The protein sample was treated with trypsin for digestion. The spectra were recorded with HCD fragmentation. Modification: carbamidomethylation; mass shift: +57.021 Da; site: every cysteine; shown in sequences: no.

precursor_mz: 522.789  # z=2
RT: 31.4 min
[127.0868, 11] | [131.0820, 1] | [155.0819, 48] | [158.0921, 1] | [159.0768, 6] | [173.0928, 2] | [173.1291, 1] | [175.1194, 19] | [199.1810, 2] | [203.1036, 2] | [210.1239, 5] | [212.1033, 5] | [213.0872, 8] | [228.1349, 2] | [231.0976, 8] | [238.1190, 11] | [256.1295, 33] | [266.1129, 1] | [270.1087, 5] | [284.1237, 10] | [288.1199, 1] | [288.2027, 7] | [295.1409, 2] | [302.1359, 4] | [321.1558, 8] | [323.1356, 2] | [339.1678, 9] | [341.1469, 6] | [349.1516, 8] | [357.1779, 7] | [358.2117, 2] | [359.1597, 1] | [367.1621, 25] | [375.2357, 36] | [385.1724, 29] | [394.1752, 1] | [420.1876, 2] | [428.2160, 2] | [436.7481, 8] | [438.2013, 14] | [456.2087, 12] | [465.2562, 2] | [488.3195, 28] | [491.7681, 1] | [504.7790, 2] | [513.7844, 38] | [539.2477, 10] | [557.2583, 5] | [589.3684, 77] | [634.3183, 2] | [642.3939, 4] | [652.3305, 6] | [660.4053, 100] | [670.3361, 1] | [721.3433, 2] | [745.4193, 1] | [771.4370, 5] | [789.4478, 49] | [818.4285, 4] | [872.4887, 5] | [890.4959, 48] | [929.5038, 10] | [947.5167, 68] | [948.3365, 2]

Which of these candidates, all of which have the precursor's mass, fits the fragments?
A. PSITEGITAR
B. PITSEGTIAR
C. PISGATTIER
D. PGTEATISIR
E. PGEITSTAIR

Choose D, PGTEATISIR. The number of matched b and y ions is 2 for A, 2 for B, 2 for C, 15 for D and 6 for E.

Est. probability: 0.99
Ion assignments: 127.0868 a2 | 131.0820 GT-CO internal | 155.0819 b2 | 158.0921 y1-NH3 | 159.0768 GT internal | 173.0928 AT internal | 175.1194 y1 | 203.1036 TE-CO internal | 213.0872 TE-H2O internal | 228.1349 a3 | 231.0976 TE internal | 238.1190 b3-H2O | 256.1295 b3 | 270.1087 GTE-H2O internal | 284.1237 TEA-H2O internal | 288.1199 GTE internal | 288.2027 y2 | 302.1359 TEA internal | 357.1779 a4 | 358.2117 y3-NH3 | 359.1597 GTEA internal | 367.1621 b4-H2O | 375.2357 y3 | 385.1724 b4 | 428.2160 a5 | 436.7481 y8-H2O²⁺ | 438.2013 b5-H2O | 456.2087 b5 | 465.2562 y9-H2O²⁺ | 488.3195 y4 | 513.7844 parent-H2O²⁺ | 539.2477 b6-H2O | 557.2583 b6 | 589.3684 y5 | 642.3939 y6-H2O | 652.3305 b7-H2O | 660.4053 y6 | 670.3361 b7 | 771.4370 y7-H2O | 789.4478 y7 | 872.4887 y8-H2O | 890.4959 y8 | 929.5038 y9-H2O | 947.5167 y9